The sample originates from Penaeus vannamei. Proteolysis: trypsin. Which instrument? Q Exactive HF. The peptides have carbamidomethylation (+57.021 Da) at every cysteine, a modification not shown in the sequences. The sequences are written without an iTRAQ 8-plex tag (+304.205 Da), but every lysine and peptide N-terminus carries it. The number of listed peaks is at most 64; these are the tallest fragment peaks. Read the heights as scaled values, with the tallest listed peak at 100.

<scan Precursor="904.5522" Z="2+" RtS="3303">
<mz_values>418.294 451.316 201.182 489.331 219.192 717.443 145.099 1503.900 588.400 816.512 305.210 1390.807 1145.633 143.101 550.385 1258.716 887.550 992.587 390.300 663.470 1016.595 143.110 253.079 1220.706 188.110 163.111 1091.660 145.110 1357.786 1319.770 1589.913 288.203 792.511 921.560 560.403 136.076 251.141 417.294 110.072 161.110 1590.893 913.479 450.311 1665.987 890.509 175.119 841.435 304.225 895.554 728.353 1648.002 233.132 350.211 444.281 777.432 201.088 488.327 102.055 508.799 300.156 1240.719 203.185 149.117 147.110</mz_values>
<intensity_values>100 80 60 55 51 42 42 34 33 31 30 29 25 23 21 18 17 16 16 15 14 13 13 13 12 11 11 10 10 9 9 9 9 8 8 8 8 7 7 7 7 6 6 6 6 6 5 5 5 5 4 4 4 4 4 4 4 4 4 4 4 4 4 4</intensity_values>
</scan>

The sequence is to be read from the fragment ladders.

The precursor's neutral mass is 1807.090 Da, given m/z 904.5522 and charge 2+.

In the y series, reading runs from the C-terminus and begins at water plus a proton (19.018):
y1 451.316: +432.298 = K(+304.21)
y2 550.385: +99.069 = V
y3 663.470: +113.085 = L/I
y4 792.511: +129.041 = E
y5 921.560: +129.049 = E
y6 992.587: +71.027 = A
y7 1091.660: +99.073 = V
y8 1220.706: +129.046 = E
y9 1319.770: +99.064 = V
y10 1390.807: +71.037 = A
Last y -> MH+ (whole peptide): 417.29 = L/I with the terminal +304.21

Beginning at a proton (1.007), read the b ions from the N-terminus:
b1 418.294: +417.287 = L/I with the terminal +304.21
b2 489.331: +71.037 = A
b3 588.400: +99.069 = V
b4 717.443: +129.043 = E
b5 816.512: +99.069 = V
b6 887.550: +71.038 = A
b7 1016.595: +129.045 = E
b8 1145.633: +129.038 = E
b9 1258.716: +113.083 = L/I
b10 1357.786: +99.070 = V
MH+ less water exceeds the last b ion by 432.30, corresponding to K(+304.21)

The matched peptide reads IAVEVAEELVK and has a calculated mass of 1807.092 Da. Telling L from I takes more than these masses.

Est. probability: 99%
Fragment matches: 102.055 = imm. E, 201.088 = int. AE, 300.156 = int. AVE, 305.210 = intact tag, 390.300 = a1, 418.294 = b1, 451.316 = y1, 489.331 = b2, 550.385 = y2, 560.403 = a3, 588.400 = b3, 663.470 = y3, 717.443 = b4, 792.511 = y4, 816.512 = b5, 887.550 = b6, 895.554 = precursor-H2O++, 921.560 = y5, 992.587 = y6, 1016.595 = b7, 1091.660 = y7, 1145.633 = b8, 1220.706 = y8, 1258.716 = b9, 1319.770 = y9, 1357.786 = b10, 1390.807 = y10